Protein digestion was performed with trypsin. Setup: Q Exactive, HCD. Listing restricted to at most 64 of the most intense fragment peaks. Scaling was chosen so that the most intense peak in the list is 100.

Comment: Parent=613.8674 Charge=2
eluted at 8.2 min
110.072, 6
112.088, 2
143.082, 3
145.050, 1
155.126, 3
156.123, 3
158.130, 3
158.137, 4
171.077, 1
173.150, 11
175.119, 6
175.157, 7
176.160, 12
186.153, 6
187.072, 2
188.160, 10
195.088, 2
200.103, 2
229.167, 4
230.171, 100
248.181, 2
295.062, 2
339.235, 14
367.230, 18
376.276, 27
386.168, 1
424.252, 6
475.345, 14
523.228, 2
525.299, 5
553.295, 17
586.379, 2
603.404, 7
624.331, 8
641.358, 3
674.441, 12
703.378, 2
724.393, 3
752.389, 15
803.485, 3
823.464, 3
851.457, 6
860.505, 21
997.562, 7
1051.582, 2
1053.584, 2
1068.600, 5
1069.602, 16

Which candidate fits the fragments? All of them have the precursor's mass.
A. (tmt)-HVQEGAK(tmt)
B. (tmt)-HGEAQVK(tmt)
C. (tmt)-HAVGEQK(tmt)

Answer: B
How many b and y ions match? 4 for A, 12 for B and 4 for C.

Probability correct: 0.99
Assigned peaks: {"230.171": "tag ion", "376.276": "y1", "860.505": "y6", "367.230": "b1", "553.295": "b3", "752.389": "b5", "475.345": "y2", "339.235": "a1", "674.441": "y4", "624.331": "b4", "603.404": "y3", "110.072": "immonium H", "851.457": "b6", "424.252": "b2", "525.299": "a3", "803.485": "y5", "724.393": "a5", "823.464": "a6", "187.072": "int. GE", "586.379": "y3-NH3", "200.103": "int. AQ", "386.168": "int. GEAQ"}